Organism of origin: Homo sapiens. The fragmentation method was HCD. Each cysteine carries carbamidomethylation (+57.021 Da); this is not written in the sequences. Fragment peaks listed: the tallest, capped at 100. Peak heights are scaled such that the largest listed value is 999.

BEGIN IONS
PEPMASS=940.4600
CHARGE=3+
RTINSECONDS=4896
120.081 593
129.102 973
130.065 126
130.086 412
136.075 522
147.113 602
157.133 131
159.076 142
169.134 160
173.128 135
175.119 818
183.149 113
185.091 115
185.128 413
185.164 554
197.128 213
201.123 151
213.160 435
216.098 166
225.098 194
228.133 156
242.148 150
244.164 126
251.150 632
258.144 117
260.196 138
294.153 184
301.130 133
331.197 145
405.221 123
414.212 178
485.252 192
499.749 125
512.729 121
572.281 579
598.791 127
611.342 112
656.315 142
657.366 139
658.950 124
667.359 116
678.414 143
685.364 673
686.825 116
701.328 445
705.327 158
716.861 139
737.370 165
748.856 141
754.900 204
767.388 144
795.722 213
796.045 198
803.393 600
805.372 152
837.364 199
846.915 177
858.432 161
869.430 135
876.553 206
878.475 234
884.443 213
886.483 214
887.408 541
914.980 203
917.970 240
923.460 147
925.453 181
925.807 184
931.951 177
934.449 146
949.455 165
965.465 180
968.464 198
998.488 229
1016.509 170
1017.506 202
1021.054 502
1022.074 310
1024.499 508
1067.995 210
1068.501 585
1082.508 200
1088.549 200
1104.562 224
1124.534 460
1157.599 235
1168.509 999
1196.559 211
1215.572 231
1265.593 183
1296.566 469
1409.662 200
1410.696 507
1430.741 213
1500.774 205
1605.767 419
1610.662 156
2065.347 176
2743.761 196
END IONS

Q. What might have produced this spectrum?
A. SALYHIAQNESPVLQSGHWSEYFR
How sure: 0.90

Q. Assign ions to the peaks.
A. 120.081 (F immonium) | 136.075 (Y immonium) | 159.076 (b2+) | 175.119 (y1+) | 244.164 (a3+) | 414.212 (LYH internal) | 485.252 (y3+) | 499.749 (b9++) | 512.729 (y7++) | 572.281 (b5+) | 598.791 (b11-H2O++) | 656.315 (b12++) | 657.366 (a6+) | 667.359 (b6-H2O+) | 685.364 (b6+) | 701.328 (y5+) | 705.327 (y11++) | 803.393 (y13++) | 846.915 (y14++) | 887.408 (y6+) | 934.449 (prec-H2O+++) | 968.464 (y16++) | 998.488 (b9+) | 1067.995 (y18++) | 1124.534 (y19++) | 1168.509 (y9+) | 1196.559 (b11-H2O+) | 1265.593 (y21-H2O++) | 1296.566 (y10+) | 1409.662 (y11+) | 1410.696 (b13+) | 1605.767 (y13+)